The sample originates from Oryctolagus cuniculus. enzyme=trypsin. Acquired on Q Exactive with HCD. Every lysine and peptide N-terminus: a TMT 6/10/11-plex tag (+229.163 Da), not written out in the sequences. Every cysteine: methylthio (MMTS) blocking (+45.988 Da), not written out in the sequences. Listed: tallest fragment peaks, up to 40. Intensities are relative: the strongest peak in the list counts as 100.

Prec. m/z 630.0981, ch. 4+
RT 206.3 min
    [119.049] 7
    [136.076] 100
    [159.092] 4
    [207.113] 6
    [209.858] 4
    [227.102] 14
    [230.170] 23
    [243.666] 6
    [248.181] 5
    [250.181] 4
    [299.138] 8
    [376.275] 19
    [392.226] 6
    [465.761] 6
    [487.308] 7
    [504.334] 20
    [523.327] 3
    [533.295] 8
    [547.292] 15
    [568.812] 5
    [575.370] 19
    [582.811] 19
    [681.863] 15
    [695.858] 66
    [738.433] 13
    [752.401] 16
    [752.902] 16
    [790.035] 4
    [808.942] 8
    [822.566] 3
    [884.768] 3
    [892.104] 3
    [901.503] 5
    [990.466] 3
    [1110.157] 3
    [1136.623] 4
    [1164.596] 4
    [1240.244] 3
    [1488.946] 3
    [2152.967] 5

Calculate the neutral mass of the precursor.
The expression (m/z − 1.00728) × 4 evaluates to 2516.363 Da.

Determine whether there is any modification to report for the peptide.
No, none to report.

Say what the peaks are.
imm Y at 136.08, b9²⁺ at 695.86, cleaved tag at 230.17, y2 at 504.33, y3 at 575.37, b7²⁺ at 582.81, y1 at 376.28, b10²⁺ M+1 at 752.90, b10²⁺ at 752.40, b6²⁺ at 547.29, int(PE) at 227.10, y4 at 738.43, b11²⁺ at 808.94, y2-NH3 at 487.31, b4²⁺ at 392.23, b5²⁺ at 465.76, y5 at 901.50, b2 at 523.33

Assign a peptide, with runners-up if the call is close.
RHPYFYAPELLYYAQK - secure

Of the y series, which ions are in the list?
y1, y2, y3, y4 and y5.

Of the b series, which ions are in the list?
b2, b4, b5, b6, b7, b9, b10 and b11.